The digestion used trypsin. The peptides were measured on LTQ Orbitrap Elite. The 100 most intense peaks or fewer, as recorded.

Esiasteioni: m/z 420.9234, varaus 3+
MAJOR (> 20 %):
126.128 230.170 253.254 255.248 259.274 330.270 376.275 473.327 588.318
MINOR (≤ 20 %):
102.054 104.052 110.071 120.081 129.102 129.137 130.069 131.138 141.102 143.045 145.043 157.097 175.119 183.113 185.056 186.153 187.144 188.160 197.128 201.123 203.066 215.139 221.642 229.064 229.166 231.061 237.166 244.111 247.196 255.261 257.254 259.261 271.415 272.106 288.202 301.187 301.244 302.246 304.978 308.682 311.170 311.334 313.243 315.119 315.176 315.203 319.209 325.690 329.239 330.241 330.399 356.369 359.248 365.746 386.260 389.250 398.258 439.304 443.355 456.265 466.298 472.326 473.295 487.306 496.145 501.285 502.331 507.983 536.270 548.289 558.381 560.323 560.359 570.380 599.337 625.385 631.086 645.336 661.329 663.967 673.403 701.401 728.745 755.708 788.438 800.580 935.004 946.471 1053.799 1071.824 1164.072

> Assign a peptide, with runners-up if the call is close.
#1 DDK(+229.16)LSPK(+229.16), 0.95

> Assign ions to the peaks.
230.170 -> tag ion | 473.327 -> y2 | 376.275 -> y1 | 588.318 -> b3 | 126.128 -> reporter | 131.138 -> reporter | 203.066 -> a2 | 560.323 -> a3 | 673.403 -> a4 | 560.359 -> y3 | 231.061 -> b2 | 129.137 -> reporter | 701.401 -> b4 | 558.381 -> K(+229.16)LS internal | 788.438 -> b5 | 359.248 -> y1-NH3 | 237.166 -> y2²⁺

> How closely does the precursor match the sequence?
Since the calculated m/z is 420.9236, the error works out to -0.6 ppm.

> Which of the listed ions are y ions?
y1, y2 and y3.

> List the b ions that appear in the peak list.
b2, b3, b4 and b5.